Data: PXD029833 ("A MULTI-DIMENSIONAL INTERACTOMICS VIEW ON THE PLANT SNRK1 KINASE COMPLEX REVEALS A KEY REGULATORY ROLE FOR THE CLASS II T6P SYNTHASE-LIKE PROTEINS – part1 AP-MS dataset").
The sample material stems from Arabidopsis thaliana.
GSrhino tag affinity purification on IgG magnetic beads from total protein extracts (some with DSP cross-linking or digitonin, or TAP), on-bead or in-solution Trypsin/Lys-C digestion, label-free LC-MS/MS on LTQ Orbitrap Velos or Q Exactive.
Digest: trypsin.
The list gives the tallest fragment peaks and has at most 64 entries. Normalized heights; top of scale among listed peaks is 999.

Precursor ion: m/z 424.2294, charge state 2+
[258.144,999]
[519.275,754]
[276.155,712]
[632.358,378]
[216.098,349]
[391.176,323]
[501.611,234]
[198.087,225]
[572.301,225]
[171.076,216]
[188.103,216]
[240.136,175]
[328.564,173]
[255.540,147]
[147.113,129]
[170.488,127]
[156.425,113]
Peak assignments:
  147.11 y1 +K
  276.16 y2 +E
  391.18 y3 +D
  519.28 y4 +K
  632.36 y5 +I
  216.10 b2 +NT
  572.30 b5 +IKD
  258.14 y2-H2O
  198.09 b2-H2O
  188.10 a2
First choice: NTIKDEK (prob. 0.99)
PTMs: none
Monoisotopic mass: 846.4447 Da
Intensity explained: 78%
Bond coverage: 5 of 6
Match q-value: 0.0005
Observed mass: 846.444 Da
Order not fixed by the main ion series: N1-T2